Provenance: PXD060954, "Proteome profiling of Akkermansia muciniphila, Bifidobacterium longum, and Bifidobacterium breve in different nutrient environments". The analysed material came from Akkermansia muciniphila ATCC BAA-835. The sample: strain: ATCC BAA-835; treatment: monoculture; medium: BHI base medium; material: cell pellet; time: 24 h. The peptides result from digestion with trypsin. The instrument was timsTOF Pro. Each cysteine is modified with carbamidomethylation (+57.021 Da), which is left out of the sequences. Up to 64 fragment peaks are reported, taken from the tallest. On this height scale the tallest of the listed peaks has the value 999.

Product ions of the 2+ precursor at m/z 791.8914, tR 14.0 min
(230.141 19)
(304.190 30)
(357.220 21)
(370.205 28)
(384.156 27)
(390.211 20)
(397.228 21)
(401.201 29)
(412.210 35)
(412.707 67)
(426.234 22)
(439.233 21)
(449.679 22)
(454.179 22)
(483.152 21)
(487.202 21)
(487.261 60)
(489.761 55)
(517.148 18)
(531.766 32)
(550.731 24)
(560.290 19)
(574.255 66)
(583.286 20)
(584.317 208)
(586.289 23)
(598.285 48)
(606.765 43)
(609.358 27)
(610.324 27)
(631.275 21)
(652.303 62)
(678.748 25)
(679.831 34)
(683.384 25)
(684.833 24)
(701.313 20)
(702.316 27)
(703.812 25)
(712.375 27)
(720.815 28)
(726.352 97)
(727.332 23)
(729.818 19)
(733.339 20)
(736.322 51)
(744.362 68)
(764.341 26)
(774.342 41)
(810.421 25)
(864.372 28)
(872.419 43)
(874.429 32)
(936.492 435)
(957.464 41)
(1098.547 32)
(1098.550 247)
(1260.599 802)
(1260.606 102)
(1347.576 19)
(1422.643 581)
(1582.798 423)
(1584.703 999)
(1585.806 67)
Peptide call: LTGYYLQQEPSAGR - 90%
Modifications: none
Mass error: -6.6 ppm
Matched intensity: 7%
Backbone bonds with an ion: 6 of 13
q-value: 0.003
Precursor neutral mass: 1581.768 Da
Order taken from the database: L1-T2, G3-Y5, Q8-E9, S11-R14
Peak identities:
(230.141 19) "?"
(304.190 30) "?"
(357.220 21) "?"
(370.205 28) "?"
(384.156 27) "?"
(390.211 20) "y4"
(397.228 21) "?"
(401.201 29) "?"
(412.210 35) "?"
(412.707 67) "?"
(426.234 22) "?"
(439.233 21) "?"
(449.679 22) "?"
(454.179 22) "?"
(483.152 21) "?"
(487.202 21) "?"
(487.261 60) "y5"
(489.761 55) "?"
(517.148 18) "?"
(531.766 32) "?"
(550.731 24) "?"
(560.290 19) "?"
(574.255 66) "?"
(583.286 20) "?"
(584.317 208) "?"
(586.289 23) "?"
(598.285 48) "b5"
(606.765 43) "?"
(609.358 27) "?"
(610.324 27) "?"
(631.275 21) "?"
(652.303 62) "?"
(678.748 25) "?"
(679.831 34) "?"
(683.384 25) "?"
(684.833 24) "y12++"
(701.313 20) "?"
(702.316 27) "?"
(703.812 25) "?"
(712.375 27) "?"
(720.815 28) "?"
(726.352 97) "y7-H2O"
(727.332 23) "y7-NH3"
(729.818 19) "?"
(733.339 20) "?"
(736.322 51) "?"
(744.362 68) "y7"
(764.341 26) "?"
(774.342 41) "?"
(810.421 25) "?"
(864.372 28) "?"
(872.419 43) "y8"
(874.429 32) "?"
(936.492 435) "?"
(957.464 41) "?"
(1098.547 32) "?"
(1098.550 247) "?"
(1260.599 802) "?"
(1260.606 102) "?"
(1347.576 19) "?"
(1422.643 581) "?"
(1582.798 423) "?"
(1584.703 999) "?"
(1585.806 67) "?"